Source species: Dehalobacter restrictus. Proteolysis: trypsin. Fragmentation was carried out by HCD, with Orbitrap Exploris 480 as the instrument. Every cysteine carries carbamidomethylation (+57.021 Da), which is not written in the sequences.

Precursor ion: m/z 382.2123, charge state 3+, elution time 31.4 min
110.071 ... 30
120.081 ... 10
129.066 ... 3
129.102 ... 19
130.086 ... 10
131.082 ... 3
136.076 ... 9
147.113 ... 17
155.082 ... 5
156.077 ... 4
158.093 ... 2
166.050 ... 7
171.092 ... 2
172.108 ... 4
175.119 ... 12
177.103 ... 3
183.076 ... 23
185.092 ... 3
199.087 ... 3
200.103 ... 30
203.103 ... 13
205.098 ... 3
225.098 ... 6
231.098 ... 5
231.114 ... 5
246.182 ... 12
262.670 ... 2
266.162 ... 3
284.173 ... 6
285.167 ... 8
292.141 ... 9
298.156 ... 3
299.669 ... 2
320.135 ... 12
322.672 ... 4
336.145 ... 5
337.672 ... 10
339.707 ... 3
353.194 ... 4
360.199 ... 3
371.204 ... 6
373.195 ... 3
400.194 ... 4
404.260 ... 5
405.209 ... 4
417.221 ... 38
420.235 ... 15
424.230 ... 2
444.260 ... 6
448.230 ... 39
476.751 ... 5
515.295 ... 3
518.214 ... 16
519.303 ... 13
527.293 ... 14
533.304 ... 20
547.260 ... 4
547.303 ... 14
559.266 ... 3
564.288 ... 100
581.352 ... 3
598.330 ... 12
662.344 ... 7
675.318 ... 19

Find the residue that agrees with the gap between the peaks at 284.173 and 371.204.
The peaks are 87.031 apart, matching serine (S) with residue mass 87.032.

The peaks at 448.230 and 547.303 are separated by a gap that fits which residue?
The two peaks differ by 99.073; this matches valine (V), residue mass 99.068.

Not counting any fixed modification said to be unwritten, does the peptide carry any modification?
No, none.

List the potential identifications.
RGAYVAGVSHK 0.99

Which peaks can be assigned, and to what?
| m/z | ion |
|---|---|
| 448.230 | b4 |
| 110.071 | immonium H |
| 129.102 | y1-18 |
| 147.113 | y1 |
| 420.235 | a4 |
| 547.303 | b5 |
| 527.293 | y5 |
| 519.303 | a5 |
| 598.330 | y6 |
| 130.086 | y1-17 |
| 136.076 | immonium Y |
| 285.167 | b3 |
| 371.204 | y3 |
| 284.173 | y2 |
| 353.194 | y3-18 |
| 266.162 | y2-18 |
| 177.103 | y3-18^2 |
| 299.669 | y6^2 |